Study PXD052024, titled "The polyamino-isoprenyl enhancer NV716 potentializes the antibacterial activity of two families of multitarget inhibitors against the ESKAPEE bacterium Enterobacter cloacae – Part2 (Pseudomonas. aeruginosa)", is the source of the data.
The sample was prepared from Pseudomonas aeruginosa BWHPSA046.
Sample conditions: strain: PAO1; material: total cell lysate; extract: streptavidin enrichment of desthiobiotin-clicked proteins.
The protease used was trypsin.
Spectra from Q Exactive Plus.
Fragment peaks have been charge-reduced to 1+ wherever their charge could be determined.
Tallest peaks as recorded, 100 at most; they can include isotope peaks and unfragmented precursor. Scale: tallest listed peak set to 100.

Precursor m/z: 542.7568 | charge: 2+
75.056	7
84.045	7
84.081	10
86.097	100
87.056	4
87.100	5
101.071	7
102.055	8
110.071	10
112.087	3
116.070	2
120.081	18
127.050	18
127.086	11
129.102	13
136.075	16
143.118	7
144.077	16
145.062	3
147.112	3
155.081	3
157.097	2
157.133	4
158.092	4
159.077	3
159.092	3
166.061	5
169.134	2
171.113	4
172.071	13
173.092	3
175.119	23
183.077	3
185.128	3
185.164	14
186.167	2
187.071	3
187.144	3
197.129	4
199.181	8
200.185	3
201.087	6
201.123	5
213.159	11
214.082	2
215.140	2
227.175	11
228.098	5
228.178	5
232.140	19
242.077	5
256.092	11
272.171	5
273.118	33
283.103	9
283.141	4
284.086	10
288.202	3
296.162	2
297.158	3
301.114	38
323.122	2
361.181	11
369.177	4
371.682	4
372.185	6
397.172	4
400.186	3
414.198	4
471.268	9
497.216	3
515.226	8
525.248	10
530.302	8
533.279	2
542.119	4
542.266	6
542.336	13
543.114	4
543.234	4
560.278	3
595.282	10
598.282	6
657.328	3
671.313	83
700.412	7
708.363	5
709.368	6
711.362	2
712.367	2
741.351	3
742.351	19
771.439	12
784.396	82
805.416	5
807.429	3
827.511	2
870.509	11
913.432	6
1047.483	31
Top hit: [Carbamidomethyl]-NELFYEGR - 80%; or NE[Carbamidomethyl]LFYEGR - 5%; or something unlisted - 15%
Observed mass: 1083.499 Da
Matched peaks, assuming the first: immonium E-H2O = 84.045, immonium L/I = 86.097, immonium N = 87.056, immonium L/I iso1 = 87.100, immonium E = 102.055, immonium R-NH3 = 112.087, immonium F = 120.081, immonium Y = 136.075, a1+ = 144.077, y1-NH3+ = 158.092, int(EG-CO) = 159.077, b1+ = 172.071, y1+ = 175.119, int(EG) = 187.071, y2+ = 232.140, a2+ = 273.118, b2-H2O+ = 283.103, b2-NH3+ = 284.086, b2+ = 301.114, y3+ = 361.181, b3-NH3+ = 397.172, b3+ = 414.198, y5+ = 671.313, y6+ = 784.396, y7+ = 913.432